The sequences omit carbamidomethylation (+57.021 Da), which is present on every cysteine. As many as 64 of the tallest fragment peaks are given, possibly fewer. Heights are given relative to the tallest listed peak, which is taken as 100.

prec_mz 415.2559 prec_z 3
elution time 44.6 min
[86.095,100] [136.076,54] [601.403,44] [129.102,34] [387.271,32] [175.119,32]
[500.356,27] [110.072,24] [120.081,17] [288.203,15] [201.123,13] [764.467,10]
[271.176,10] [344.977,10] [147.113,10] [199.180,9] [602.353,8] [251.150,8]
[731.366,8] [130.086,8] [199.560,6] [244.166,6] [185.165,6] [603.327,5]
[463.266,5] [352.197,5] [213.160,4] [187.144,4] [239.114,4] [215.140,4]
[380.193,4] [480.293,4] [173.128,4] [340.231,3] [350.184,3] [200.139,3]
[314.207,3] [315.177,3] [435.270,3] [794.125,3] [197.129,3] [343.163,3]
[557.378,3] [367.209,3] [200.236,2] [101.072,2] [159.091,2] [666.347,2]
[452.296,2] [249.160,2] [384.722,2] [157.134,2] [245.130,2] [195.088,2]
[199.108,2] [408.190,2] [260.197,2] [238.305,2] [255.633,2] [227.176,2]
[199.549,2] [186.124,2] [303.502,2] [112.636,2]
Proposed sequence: KTHLYTLVLR (high)
Mods: none
Formula: C58H98N16O14
Precursor error: +0.8 ppm
Backbone bonds with an ion: 7 of 9
Source protein: SmIrV1 protein (Q04702)
Position in protein: 212-221
Annotated peaks:
| m/z | ion |
|---|---|
| 86.095 | immonium L/I |
| 110.072 | immonium H |
| 136.076 | immonium Y |
| 175.119 | y1 |
| 185.165 | int. LV-CO |
| 187.144 | int. TL-CO |
| 197.129 | int. TL-H2O |
| 213.160 | int. LV |
| 215.140 | int. TL |
| 239.114 | int. TH |
| 251.150 | int. HL |
| 271.176 | y2-NH3 |
| 288.203 | y2 |
| 314.207 | int. TLV |
| 350.184 | b3-NH3 |
| 352.197 | int. THL |
| 367.209 | b3 |
| 387.271 | y3 |
| 452.296 | a4 |
| 463.266 | b4-NH3 |
| 480.293 | b4 |
| 500.356 | y4 |
| 601.403 | y5 |
| 764.467 | y6 |

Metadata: Sample: Schistosoma mansoni. Experimental condition: material: esophageal fragment; time: adult, 45 days after mouse infection. Digestion protease: trypsin.